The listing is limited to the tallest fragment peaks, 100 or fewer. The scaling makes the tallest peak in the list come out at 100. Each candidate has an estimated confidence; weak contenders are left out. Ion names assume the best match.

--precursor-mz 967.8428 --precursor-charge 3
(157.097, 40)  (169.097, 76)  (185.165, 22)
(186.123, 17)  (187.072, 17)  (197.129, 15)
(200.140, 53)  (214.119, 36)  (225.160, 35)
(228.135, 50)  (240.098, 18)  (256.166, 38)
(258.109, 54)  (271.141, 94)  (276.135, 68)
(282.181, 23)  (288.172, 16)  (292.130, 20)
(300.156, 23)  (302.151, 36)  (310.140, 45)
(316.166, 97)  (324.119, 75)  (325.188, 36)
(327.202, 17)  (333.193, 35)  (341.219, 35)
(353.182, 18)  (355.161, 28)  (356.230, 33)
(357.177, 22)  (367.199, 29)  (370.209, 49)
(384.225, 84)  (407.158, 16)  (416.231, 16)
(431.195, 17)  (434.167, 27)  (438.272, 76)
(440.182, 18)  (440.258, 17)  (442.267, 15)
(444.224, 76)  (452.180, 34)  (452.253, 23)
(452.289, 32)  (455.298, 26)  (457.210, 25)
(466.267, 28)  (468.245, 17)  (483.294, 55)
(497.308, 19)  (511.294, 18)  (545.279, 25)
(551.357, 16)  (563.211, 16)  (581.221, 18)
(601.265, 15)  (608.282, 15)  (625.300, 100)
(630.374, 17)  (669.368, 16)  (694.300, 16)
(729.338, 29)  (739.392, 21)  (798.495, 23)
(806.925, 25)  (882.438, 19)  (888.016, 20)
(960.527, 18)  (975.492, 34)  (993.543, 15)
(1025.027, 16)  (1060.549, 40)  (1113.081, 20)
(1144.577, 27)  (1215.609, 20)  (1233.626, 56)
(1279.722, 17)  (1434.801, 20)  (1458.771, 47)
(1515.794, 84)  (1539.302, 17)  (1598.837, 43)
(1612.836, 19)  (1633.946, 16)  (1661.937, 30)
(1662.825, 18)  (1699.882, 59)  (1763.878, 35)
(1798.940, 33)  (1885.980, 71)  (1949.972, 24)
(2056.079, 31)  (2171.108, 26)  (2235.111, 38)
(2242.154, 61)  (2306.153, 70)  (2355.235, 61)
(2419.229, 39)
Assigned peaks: 324.119 y2 +SW(diox), 452.180 y3 +Q, 581.221 y4 +E, 694.300 y5 +I, 1233.626 y10, 1458.771 y12 +PK, 1515.794 y13 +G, 1662.825 y14 +M(ox), 1763.878 y15 +T, 882.438 y15++, 1949.972 y17 +SV, 975.492 y17++, 1025.027 y18++ +V, 1060.549 y19++ +A, 2235.111 y20 +D, 2306.153 y21 +A, 2419.229 y22 +L, 157.097 b2 +VG, 256.166 b3 +V, 370.209 b4 +N, 483.294 b5 +L, 434.167 y3-H2O, 563.211 y4-H2O, 1215.609 y10-H2O, 1598.837 y14-CH4SO, 1699.882 y15-CH4SO, 1798.940 y16-CH4SO, 1885.980 y17-CH4SO, 2056.079 y19-CH4SO, 2171.108 y20-CH4SO, 2242.154 y21-CH4SO, 1144.577 y21-H2O++, 2355.235 y22-CH4SO, 353.182 b4-NH3, 466.267 b5-NH3, 455.298 a5, 258.109 int(ADA), 271.141 int(GVN), 300.156 int(LAD), 327.202 int(VNL), 341.219 int(NLL), 357.177 int(ADAV), 384.225 int(GVNL)
Ranking:
- VGVNLLADAVSVTM(ox)GPKGRNVIIEQSW(diox), probability 0.85
Chemical formula: C126H209N35O41S
Calculated mass: 2900.5066 Da
Bonds covered: 18 of 26
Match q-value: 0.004
Organism: Caenorhabditis elegans
Precursor neutral mass: 2900.507 Da
Order not fixed by the main ion series: V1-G2, S11-V12, P16-K17, G18-I22, S26-W27

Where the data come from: The sample derives from Caenorhabditis elegans. Sample conditions: strain: syp-4::ha(ie29); gfp::cosa-1(meIs8); genotype: HA-tagged SYP-4, GFP-tagged COSA-1; material: meiotic nuclei from germline; time: young adult (48 hours after L1); medium: peptone-enriched nematode growth medium with E. coli OP50; treatment: bait: anti-HA antibody (SYP-4::HA); extract: anti-HA immunoprecipitation, in-gel digestion. Digested with chymotrypsin.